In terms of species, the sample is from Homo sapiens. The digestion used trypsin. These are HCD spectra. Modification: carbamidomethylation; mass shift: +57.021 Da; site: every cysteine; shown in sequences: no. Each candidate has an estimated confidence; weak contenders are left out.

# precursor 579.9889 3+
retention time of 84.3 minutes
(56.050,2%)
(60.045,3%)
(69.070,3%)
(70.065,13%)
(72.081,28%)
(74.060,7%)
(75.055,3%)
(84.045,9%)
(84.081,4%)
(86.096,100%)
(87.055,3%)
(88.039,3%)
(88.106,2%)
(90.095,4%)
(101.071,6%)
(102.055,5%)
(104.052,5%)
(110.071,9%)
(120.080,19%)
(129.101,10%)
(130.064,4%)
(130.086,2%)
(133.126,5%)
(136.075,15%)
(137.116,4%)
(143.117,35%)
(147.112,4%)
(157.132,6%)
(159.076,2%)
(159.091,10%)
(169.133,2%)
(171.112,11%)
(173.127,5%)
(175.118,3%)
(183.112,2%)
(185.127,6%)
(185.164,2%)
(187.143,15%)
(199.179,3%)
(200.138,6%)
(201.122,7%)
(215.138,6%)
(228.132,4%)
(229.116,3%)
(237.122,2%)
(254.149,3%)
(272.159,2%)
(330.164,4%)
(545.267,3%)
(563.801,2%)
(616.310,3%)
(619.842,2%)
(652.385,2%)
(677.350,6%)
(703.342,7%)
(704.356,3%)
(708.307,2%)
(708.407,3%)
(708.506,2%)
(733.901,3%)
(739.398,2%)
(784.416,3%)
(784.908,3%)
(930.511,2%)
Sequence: GITIDISLWKFETSK, probability 90%
Modifications: none
Elemental formula: C81H128N18O24
Backbone bonds with an ion: 6 of 14
Precursor neutral mass: 1736.945 Da
Residues the ladder does not order: G1-I2, I6-W9, K10-S14
Ion assignments: 60.045 (Imm-S); 74.060 (y_1++); 84.045 (Imm-E-H2O); 84.081 (Imm-K-NH3); 86.096 (Imm-L/I); 88.039 (Imm-D); 102.055 (Imm-E); 120.080 (Imm-F); 129.101 (y_1-H2O); 130.086 (y_1-NH3); 143.117 (a_2); 147.112 (y_1); 159.091 (Imm-W); 171.112 (b_2); 173.127 (IS-CO internal); 183.112 (IS-H2O internal); 187.143 (IT-CO internal); 201.122 (IS internal); 215.138 (IT internal); 229.116 (ID internal); 254.149 (b_3-H2O); 272.159 (b_3); 330.164 (TID internal); 619.842 (y_10++); 677.350 (y_11++); 733.901 (y_12++); 739.398 (y_6); 784.416 (y_13++)